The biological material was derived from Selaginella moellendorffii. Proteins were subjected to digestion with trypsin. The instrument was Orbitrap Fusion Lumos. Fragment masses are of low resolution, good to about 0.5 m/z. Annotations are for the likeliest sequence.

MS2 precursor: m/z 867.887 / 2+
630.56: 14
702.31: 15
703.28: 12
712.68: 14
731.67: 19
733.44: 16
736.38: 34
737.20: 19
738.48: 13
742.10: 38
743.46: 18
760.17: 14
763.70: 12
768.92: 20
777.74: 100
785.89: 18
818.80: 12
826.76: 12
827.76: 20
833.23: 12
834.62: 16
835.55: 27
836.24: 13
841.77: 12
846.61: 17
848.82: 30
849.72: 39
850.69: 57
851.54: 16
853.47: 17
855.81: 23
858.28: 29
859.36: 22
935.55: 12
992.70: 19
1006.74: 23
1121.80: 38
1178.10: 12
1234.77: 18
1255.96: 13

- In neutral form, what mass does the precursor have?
  1733.759 Da; that is (m/z − 1.00728) times 2.

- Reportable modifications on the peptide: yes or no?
  Yes, the peptide carries oxidation on M8.

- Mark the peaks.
  731.67 y7+, 992.70 y9+ +NM[Oxidation], 1121.80 y10+ +E, 1234.77 y11+ +I, 743.46 b6+, 742.10 b13++, 777.74 b14++ +A

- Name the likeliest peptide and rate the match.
  LEEEIENM[Oxidation]GGHLNAY
Posterior probability: 0.99

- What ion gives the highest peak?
  The peak at m/z 777.74 is assigned to b14++, which represents the first 14 residues (LEEEIENMGGHLNA), charge 2+.

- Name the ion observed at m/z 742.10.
  mz=742.10; ion=b13++; description=the first 13 residues (LEEEIENMGGHLN), charge 2+

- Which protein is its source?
  mitochondrial processing peptidase (SELMODRAFT_158279, D8SU22), residues 120 to 134; it is shared, with other genes numbering 1.